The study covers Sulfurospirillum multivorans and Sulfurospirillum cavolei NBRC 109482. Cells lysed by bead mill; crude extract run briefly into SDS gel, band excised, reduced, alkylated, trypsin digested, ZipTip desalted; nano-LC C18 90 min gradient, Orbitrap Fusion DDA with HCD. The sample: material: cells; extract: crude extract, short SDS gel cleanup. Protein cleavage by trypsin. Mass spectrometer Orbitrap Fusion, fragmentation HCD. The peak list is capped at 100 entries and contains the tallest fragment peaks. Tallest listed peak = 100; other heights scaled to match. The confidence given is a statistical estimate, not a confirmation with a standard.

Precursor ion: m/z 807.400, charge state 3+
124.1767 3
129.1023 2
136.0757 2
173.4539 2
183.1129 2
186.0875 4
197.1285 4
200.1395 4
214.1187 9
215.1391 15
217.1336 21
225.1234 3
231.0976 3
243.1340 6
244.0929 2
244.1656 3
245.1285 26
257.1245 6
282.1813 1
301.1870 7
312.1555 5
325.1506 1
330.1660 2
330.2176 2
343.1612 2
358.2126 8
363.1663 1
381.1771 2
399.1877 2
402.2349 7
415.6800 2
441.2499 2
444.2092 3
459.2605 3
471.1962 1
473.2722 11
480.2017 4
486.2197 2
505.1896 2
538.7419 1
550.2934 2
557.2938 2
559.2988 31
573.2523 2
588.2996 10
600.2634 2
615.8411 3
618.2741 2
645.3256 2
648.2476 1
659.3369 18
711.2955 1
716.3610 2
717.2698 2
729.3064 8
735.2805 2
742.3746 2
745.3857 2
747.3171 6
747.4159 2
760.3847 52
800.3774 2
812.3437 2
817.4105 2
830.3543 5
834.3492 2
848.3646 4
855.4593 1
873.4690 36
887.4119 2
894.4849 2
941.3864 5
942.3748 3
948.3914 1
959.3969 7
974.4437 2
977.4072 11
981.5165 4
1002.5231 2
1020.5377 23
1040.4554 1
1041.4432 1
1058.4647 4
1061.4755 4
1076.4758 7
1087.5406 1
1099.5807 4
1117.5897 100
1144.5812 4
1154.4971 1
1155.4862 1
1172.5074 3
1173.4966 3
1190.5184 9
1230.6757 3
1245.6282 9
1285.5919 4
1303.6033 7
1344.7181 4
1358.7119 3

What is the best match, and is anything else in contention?
  ELSSSNETEVNLPFITADATGPK (confidence 0.99)

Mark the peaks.
mz,ion
244.1656,y2
301.1870,y3
402.2349,y4
473.2722,y5
588.2996,y6
659.3369,y7
760.3847,y8
873.4690,y9
1020.5377,y10
1117.5897,y11
559.2988,y11++
1230.6757,y12
615.8411,y12++
1344.7181,y13
243.1340,b2
330.1660,b3
618.2741,b6
747.3171,b7
848.3646,b8
977.4072,b9
1076.4758,b10
1190.5184,b11
1303.6033,b12
129.1023,y1-H2O
742.3746,y8-H2O
855.4593,y9-H2O
1002.5231,y10-H2O
1099.5807,y11-H2O
550.2934,y11-H2O++
225.1234,b2-H2O
312.1555,b3-H2O
399.1877,b4-H2O
486.2197,b5-H2O
600.2634,b6-H2O
729.3064,b7-H2O
830.3543,b8-H2O
959.3969,b9-H2O
1058.4647,b10-H2O
1172.5074,b11-H2O
1173.4966,b11-NH3
1285.5919,b12-H2O
215.1391,a2
214.1187,internal VN
217.1336,internal PF-CO
231.0976,internal ET
244.0929,internal NE
245.1285,internal PF
325.1506,internal EVN-H2O
343.1612,internal EVN
358.2126,internal LPF
444.2092,internal TEVN
459.2605,internal PFIT
645.3256,internal PFITAD

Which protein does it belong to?
Chaperone protein DnaK (dnaK, A0AA86AMD5, Sulfurospirillum multivorans), residues 266 to 288.

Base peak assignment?
The ion y11 gives the peak at m/z 1117.5897; it corresponds to the last 11 residues (PFITADATGPK), charge 1+.

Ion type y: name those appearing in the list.
y2, y3, y4, y5, y6, y7, y8, y9, y10, y11, y12 and y13.